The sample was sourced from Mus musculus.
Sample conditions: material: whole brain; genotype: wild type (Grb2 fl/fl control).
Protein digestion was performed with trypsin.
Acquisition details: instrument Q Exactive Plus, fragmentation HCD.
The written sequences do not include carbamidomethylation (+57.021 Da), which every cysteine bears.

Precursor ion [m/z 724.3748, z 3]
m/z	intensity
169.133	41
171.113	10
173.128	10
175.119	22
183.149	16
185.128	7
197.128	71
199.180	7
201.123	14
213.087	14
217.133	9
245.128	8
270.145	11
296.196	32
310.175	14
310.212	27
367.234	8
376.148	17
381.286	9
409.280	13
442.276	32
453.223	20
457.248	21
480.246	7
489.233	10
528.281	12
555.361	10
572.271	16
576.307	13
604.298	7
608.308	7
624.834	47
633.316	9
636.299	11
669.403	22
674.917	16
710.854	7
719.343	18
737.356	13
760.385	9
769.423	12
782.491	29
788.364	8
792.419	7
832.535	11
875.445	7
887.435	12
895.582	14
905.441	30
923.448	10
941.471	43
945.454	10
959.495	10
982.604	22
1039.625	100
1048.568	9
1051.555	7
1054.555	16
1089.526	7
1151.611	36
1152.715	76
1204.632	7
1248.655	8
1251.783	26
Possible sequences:
1) FPDYLTVSPPIGDLQAFYK (confident)
Chemical formula: C105H151N21O29
Explained intensity: 29%
Bonds covered: 10 of 18
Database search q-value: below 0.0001
Source protein: Arginine--tRNA ligase, cytoplasmic (Rars1, Q9D0I9)
Location: 256-274
Species: Mus musculus
Measured neutral mass: 2170.103 Da
Residues the ladder does not order: F1-P2, D3-L5, T6-S8, G12-D13, L14-Q15, Y18-K19
Peak identities: y11++ (624.834); y8 (941.471); y10 (1151.611); b8-H2O (905.441); y3 (457.248); b6-H2O (719.343); internal PDY (376.148); y9 (1054.555); y2 (310.175); y10++ (576.307); y4 (528.281); y6 (769.423); b5 (636.299); b8 (923.448); internal PDYL (489.233); a2 (217.133); b2 (245.128); y11 (1248.655); a5 (608.308); internal PPIGD (480.246)
Probable co-eluting peptide: VPVLGSLLNLPGIR (2+, m/z 724.45): y1 (175.119); b2 (197.128); b3 (296.196); b4 (409.280); y4 (442.276); y5 (555.361); y6 (669.403); y7 (782.491); y9 (982.604); y10 (1039.625); y11 (1152.715); y12 (1251.783)